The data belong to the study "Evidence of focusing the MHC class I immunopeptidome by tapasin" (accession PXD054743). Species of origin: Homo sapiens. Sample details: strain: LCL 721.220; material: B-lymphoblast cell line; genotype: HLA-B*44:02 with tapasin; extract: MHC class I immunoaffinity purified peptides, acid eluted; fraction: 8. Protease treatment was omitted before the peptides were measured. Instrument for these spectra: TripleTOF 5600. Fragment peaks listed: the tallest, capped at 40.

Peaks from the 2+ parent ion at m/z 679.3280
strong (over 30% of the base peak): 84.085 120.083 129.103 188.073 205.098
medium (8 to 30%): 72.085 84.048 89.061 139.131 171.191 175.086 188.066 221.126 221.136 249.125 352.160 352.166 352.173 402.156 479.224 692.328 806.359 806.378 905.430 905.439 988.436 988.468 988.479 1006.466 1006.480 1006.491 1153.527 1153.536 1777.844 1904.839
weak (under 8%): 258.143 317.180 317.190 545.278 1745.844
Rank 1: KEFSAENVTFW [high]
Modifications: none
Mass error: +4.7 ppm
Source protein: Regulator of G-protein signaling 14 (RGS14, O43566)
Location: 87-97
Neutral mass: 1356.641 Da
Order taken from the database: K1-E2, F3-E6
Identified fragments:
m/z 120.08: immonium F
m/z 205.10: y1
m/z 258.14: b2
m/z 352.17: y2
m/z 545.28: b5-H2O
m/z 692.33: b6
m/z 806.36: b7
m/z 905.44: b8
m/z 988.47: b9-H2O
m/z 1006.48: b9
m/z 1153.54: b10